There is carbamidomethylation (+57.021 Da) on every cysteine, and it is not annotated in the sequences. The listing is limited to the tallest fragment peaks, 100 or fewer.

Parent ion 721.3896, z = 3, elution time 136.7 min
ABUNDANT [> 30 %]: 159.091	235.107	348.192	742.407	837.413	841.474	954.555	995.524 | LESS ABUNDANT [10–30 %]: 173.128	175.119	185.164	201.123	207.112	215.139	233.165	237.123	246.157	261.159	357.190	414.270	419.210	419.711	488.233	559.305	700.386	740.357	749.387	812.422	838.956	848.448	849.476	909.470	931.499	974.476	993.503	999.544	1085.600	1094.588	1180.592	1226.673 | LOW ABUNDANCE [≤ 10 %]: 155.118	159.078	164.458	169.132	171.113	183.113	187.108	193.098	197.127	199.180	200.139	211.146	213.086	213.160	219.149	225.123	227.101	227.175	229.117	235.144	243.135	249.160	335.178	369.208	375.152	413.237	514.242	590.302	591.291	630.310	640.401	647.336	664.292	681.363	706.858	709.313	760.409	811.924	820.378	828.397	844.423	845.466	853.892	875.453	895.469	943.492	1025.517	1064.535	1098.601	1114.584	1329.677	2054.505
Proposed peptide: LDGDLKPLFVAGVPPDFFSK
Assignment confidence: fairly confident
Calculated monoisotopic mass: 2161.1459 Da
Mass error: +0.5 ppm
Explained intensity: 22%
Cleavages seen: 8 of 19
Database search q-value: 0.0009
Precursor neutral mass: 2161.147 Da
Labelled peaks: 740.357 = y6, 837.413 = y7, 419.210 = y7 2+, 993.503 = y9, 1064.535 = y10, 229.117 = b2, 514.242 = b5, 999.544 = b9, 1098.601 = b10, 1226.673 = b12, 820.378 = y7-NH3, 647.336 = y12-NH3 2+, 201.123 = a2, 419.711 = y7 2+ M+1

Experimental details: In terms of species, the sample is from Aquifex aeolicus. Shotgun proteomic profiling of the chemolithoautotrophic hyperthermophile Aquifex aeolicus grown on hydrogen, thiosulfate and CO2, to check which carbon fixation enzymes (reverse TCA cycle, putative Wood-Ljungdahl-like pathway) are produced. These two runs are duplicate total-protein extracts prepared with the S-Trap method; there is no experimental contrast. Conditions of this sample: strain: VF5; material: cells; medium: SME mineral medium with H2/CO2 and thiosulfate; time: late exponential phase; extract: soluble fraction. Digestion was done with trypsin. Fragment spectra were generated by HCD and measured on Q Exactive.